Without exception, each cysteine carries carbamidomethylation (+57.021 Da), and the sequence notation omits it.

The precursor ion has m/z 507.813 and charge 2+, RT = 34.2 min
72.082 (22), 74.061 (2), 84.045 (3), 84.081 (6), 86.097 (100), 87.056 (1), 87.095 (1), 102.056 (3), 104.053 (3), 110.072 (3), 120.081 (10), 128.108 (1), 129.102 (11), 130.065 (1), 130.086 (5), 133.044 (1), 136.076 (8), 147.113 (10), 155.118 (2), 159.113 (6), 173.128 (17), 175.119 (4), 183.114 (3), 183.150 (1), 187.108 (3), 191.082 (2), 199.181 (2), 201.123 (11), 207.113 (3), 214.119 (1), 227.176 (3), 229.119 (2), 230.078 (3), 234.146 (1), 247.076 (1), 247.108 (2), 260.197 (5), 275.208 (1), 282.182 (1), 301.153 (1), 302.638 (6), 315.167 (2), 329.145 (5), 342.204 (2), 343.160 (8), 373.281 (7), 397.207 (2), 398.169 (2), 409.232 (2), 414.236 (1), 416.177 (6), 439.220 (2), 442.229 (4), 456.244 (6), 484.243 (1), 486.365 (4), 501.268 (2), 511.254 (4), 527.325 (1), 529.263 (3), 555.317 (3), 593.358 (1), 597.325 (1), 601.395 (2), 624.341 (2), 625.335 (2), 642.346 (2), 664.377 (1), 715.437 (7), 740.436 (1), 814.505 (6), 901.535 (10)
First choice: ISVNDILIK (prob. 0.99)
PTMs: none; Elemental formula: C46H83N11O14; Calculated mass: 1013.6121 Da; Matched intensity: 79%; Source protein: Acetyltransferase component of pyruvate dehydrogenase complex (EmuJ_000321550, A0A068XV20); Residues: 327-335; Measured neutral mass: 1013.611 Da; Order not shown by the fragments: none
Marked peaks: 86.097 = L/I immonium, 72.082 = V immonium, 173.128 = a2, 201.123 = b2, 129.102 = y1-H2O, 901.535 = y8, 147.113 = y1, 343.160 = internal NDI, 373.281 = y3, 715.437 = y6, 456.244 = internal NDIL, 159.113 = internal SV-CO, 814.505 = y7, 84.081 = K-NH3 immonium, 416.177 = internal SVND, 260.197 = y2, 130.086 = y1-NH3, 329.145 = internal VND, 486.365 = y4, 442.229 = internal VNDI, 511.254 = b5-H2O, 187.108 = internal SV, 529.263 = b5, 183.114 = b2-H2O, 227.176 = internal IL, 230.078 = internal ND, 642.346 = b6, 199.181 = internal IL-CO, 342.204 = internal DIL, 601.395 = y5, 501.268 = a5, 397.207 = b4-NH3, 624.341 = b6-H2O, 229.119 = internal DI, 414.236 = b4, 282.182 = b3-H2O, 87.056 = N immonium, 301.153 = internal SVN, 214.119 = internal VN

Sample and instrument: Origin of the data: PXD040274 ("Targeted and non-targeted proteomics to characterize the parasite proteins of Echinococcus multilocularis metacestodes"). The sample under study is from Echinococcus multilocularis. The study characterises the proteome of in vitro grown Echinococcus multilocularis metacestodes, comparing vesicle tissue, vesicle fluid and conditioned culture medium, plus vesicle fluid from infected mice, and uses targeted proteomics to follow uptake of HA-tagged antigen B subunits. Sample details: material: metacestode vesicle tissue; method: nanoLC C18, Q Exactive, data-dependent label-free. Enzyme: trypsin. Peptides were fragmented with HCD.